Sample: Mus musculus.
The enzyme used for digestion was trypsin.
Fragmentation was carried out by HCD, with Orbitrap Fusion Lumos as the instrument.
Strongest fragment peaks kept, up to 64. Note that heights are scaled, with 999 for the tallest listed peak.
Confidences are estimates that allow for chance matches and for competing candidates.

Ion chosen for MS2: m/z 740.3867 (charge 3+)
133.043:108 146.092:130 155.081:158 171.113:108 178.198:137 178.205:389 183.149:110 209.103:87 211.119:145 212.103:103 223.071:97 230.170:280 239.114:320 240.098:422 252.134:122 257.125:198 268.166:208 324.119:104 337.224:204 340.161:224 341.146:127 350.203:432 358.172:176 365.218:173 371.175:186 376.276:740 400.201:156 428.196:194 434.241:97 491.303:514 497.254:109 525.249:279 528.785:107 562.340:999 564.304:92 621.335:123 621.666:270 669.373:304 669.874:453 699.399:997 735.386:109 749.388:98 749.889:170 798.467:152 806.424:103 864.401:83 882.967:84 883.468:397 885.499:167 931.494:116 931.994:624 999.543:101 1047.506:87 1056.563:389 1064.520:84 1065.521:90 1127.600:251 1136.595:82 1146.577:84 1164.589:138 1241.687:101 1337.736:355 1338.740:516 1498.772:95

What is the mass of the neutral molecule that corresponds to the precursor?
Multiplying (m/z − 1.00728) by 3 gives a neutral mass of 2218.138 Da.

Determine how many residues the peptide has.
Residue count: 19.

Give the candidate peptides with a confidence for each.
QQTPPGLC[Carbamidomethyl]PLAGNSVHADK[TMT6plex], 99%

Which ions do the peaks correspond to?
133.043 is immonium C(cam), 155.081 is internal PG, 171.113 is internal GL, 209.103 is internal HA, 230.170 is intact tag, 239.114 is b2-H2O, 240.098 is b2-NH3, 252.134 is internal PPG, 257.125 is b2, 268.166 is internal PGL, 340.161 is b3-H2O, 341.146 is b3-NH3, 350.203 is y4(2+), 358.172 is b3, 365.218 is internal PPGL, 371.175 is internal LC[Carbamidomethyl]P, 376.276 is y1, 428.196 is internal PGLC[Carbamidomethyl], 491.303 is y2, 525.249 is internal PPGLC[Carbamidomethyl], 528.785 is y8(2+), 562.340 is y3, 564.304 is y9(2+), 621.335 is y16(3+), 621.666 is y16(3+) 13C, 669.373 is y11(2+), 669.874 is y11(2+) 13C, 699.399 is y4, 749.388 is y12(2+), 749.889 is y12(2+) 13C, 798.467 is y5, 864.401 is b8-H2O, 882.967 is y15(2+), 885.499 is y6, 931.494 is y16(2+), 999.543 is y7, 1056.563 is y8, 1127.600 is y9, 1337.736 is y11, 1338.740 is y11 13C